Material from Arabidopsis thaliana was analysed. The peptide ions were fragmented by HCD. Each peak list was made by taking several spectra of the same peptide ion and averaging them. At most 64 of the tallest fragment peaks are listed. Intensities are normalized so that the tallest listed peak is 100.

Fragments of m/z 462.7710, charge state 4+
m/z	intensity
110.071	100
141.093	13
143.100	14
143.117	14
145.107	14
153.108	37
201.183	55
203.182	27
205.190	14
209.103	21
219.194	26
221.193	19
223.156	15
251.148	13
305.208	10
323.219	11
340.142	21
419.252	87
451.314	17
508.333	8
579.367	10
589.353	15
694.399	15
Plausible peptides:
1. [+304.2054]-NIGIMAHIDAGK[+304.2054] (confidence 0.99)
Elemental formula: C67[13C]14H138N22[15N]2O22S
Calculated monoisotopic mass: 1847.0549 Da
Explained intensity: 58%
Organism: Arabidopsis thaliana
Annotated peaks:
  110.071 imm H
  209.103 internal-AH
  223.156 internal-HI-CO
  251.148 internal-HI
  305.208 cleaved tag
  340.142 internal-MAH
  419.252 b1
  451.314 y1
  508.333 y2
  579.367 y3
  589.353 b3
  694.399 y4